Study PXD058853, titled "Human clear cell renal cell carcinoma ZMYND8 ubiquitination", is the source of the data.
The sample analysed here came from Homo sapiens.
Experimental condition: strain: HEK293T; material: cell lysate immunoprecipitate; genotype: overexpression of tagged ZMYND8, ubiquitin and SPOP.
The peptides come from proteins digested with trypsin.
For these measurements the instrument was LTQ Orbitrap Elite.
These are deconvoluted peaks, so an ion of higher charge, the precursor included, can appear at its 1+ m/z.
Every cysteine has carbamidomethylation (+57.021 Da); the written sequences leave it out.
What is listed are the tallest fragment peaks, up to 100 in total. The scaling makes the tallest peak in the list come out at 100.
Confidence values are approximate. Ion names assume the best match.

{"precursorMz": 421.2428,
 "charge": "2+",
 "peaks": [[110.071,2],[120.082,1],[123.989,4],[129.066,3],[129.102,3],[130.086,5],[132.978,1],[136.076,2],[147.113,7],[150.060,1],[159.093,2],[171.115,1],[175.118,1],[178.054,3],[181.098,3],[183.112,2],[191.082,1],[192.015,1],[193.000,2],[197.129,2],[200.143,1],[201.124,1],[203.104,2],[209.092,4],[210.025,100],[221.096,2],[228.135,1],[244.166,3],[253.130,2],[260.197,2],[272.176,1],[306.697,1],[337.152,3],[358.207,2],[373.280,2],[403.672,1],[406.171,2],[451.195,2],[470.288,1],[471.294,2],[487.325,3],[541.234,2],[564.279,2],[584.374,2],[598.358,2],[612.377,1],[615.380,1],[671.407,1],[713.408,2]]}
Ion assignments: 147.113 is y1+ +K, 244.166 is y2+ +P, 358.207 is y3+ +N, 471.294 is y4+ +I, 584.374 is y5+ +I, 713.408 is y6+ +E, 129.066 is b2+ +GA, 129.102 is y1-H2O+, 130.086 is y1-NH3+
Top candidate: GAEIINPK
Confidence: high
Alternative assignments: n/a
Chemical formula: C37H64N10O12 | Mass error: +0.6 ppm | Intensity explained: 14% | Protein: Zinc finger protein 638 (ZNF638, Q14966) | Protein's organism: Homo sapiens | Precursor neutral mass: 840.471 Da